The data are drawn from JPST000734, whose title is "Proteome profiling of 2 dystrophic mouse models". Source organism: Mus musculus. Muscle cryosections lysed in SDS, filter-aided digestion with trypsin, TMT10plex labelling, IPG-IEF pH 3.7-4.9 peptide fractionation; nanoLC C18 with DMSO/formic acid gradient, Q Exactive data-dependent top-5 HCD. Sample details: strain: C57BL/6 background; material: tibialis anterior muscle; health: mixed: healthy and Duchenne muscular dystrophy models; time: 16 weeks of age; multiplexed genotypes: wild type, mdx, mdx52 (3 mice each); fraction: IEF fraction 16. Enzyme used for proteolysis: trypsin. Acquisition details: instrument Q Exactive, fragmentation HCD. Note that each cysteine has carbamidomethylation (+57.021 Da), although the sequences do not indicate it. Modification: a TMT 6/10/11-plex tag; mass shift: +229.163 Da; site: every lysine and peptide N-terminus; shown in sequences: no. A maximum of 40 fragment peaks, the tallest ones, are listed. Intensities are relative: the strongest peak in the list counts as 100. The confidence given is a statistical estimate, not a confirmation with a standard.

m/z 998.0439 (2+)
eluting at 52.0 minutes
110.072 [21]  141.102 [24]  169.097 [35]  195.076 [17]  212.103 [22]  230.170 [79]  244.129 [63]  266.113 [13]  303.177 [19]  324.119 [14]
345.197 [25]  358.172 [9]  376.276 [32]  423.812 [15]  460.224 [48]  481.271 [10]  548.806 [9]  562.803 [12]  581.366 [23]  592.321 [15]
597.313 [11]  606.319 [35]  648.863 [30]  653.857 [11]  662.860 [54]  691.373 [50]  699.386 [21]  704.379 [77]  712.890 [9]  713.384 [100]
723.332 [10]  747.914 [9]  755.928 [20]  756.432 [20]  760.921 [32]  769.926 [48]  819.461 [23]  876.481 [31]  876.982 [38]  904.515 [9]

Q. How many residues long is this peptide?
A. Peptide length = 15 residues.

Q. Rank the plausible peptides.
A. DDSGKYSLTLVNPAG (very high)

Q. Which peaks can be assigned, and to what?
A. 141.102 -> int(PA-CO); 169.097 -> int(PA); 212.103 -> int(NP); 230.170 -> tag ion; 244.129 -> y3; 345.197 -> b1; 358.172 -> y4; 460.224 -> b2; 597.313 -> b7-H2O 2+; 606.319 -> b7 2+; 653.857 -> b8-H2O 2+; 662.860 -> b8 2+; 704.379 -> b9-H2O 2+; 713.384 -> b9 2+; 760.921 -> b10-H2O 2+; 769.926 -> b10 2+; 819.461 -> b11 2+; 876.481 -> b12 2+; 876.982 -> b12 2+ isotope